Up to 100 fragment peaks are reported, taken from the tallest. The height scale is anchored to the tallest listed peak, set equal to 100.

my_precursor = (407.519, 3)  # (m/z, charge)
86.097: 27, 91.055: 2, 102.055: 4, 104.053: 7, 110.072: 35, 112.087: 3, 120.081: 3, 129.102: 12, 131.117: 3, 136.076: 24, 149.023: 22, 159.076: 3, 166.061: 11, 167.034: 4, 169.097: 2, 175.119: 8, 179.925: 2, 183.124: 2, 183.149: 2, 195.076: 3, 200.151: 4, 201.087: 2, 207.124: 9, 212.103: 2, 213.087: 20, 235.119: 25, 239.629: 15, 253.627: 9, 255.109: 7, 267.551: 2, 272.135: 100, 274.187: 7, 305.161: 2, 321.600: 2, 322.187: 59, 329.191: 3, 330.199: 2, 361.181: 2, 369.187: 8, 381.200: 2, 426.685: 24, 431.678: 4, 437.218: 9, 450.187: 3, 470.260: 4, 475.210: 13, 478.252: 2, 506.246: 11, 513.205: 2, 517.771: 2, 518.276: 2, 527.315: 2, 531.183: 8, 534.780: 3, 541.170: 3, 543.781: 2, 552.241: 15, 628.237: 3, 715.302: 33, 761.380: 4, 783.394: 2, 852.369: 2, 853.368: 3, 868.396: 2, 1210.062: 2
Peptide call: RDPHYDDFR
ID confidence: 99%
Mods: none
Share of listed intensity explained: 71%
Backbone bonds with an ion: 7 of 8
Source protein: Lipolysis-stimulated lipoprotein receptor (LSR, Q86X29)
Protein positions: 547-555
Protein's organism: Homo sapiens
Order not fixed by the main ion series: R1-D2
Assigned peaks:
272.135: b2
322.187: y2
110.072: immonium H
715.302: y5
235.119: internal PH
426.685: y6^2+
136.076: immonium Y
213.087: internal DP
552.241: y4
475.210: y7^2+
506.246: b4
207.124: internal PH-CO
253.627: b4^2+
437.218: y3
369.187: b3
175.119: y1
531.183: internal HYDD
255.109: b2-NH3
112.087: immonium R-NH3
120.081: immonium F
628.237: internal PHYDD
450.187: b7^2+
852.369: y6
513.205: internal DPHY
305.161: y2-NH3
478.252: a4

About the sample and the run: The sample was sourced from Homo sapiens. Precursor fragmentation: HCD.